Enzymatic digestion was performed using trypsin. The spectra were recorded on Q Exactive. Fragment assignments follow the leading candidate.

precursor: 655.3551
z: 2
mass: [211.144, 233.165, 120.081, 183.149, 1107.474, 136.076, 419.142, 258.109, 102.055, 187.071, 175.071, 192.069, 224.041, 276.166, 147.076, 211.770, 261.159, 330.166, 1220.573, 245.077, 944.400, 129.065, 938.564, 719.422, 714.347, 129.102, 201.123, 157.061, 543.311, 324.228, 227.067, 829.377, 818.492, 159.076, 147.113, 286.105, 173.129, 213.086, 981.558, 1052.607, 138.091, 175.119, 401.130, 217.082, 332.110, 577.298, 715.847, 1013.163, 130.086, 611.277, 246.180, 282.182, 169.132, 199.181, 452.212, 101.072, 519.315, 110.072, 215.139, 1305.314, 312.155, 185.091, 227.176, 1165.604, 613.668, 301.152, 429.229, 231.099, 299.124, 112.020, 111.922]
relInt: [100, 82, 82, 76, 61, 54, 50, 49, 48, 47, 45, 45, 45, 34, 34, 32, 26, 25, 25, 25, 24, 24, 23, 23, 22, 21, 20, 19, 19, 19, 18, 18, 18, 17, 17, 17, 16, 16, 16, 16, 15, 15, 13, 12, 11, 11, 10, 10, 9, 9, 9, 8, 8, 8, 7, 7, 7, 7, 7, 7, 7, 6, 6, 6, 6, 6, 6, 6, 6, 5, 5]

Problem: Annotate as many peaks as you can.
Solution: 147.113 (y(1)) | 519.315 (y(5)) | 719.422 (y(7)) | 818.492 (y(8)) | 981.558 (y(9)) | 1052.607 (y(10)) | 187.071 (b(2)) | 258.109 (b(3)) | 129.102 (y(1)-H2O) | 130.086 (y(1)-NH3) | 159.076 (a(2)) | 102.055 (immonium E) | 136.076 (immonium Y)

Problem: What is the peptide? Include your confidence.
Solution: {"GEAAYVTVSALTK": "secure, 99%"}

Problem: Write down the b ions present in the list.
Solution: b2 and b3.

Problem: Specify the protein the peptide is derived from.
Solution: Exodeoxyribonuclease 7 large subunit (xseA, P54521), residues 2 to 14.

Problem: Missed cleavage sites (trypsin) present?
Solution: Zero.